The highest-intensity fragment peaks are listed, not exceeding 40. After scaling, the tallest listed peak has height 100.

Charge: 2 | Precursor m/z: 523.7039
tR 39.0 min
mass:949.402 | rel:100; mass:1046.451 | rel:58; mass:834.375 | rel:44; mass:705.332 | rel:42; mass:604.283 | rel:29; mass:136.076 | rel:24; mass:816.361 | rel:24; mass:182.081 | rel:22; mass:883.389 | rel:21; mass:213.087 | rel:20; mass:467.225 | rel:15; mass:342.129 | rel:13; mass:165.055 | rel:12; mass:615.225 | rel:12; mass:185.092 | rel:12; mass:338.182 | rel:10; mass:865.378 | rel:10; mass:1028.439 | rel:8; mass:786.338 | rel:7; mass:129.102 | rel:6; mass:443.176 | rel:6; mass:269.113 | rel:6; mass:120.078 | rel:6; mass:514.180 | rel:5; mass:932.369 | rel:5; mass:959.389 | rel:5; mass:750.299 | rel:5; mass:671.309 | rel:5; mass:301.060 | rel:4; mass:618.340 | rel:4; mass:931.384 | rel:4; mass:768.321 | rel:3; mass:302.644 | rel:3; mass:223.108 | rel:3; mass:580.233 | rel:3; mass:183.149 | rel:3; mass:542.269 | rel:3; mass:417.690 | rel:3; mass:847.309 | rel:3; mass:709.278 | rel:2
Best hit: TPEDGDYSY, fairly high
Calculated mass: 1045.3876 Da | Error: +5.4 ppm | Cleavages seen: 4 of 8 | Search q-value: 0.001 | Protein match: Microtubule-associated protein 1B (MAP1B, P46821) | Protein positions: 1932-1940 | Neutral mass: 1045.393 Da | Residues the ladder does not order: T1-D4, G5-D6
Identified fragments:
| m/z | ion |
|---|---|
| 136.076 | immonium Y |
| 182.081 | y1 |
| 269.113 | y2 |
| 443.176 | b4 |
| 615.225 | b6 |
| 847.309 | b8-H2O |

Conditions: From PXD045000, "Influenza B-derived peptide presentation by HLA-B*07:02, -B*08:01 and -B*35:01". The sample material stems from Homo sapiens. Recorded for this sample: strain: C1R.B*35:01; material: B-lymphoblastoid cells; genotype: transfected with HLA-B*35:01; treatment: uninfected; extract: HLA class I peptides immunopurified with W6/32 antibody; fraction: pool 8. The experiment did not involve protease digestion of the sample. MS used: Q Exactive.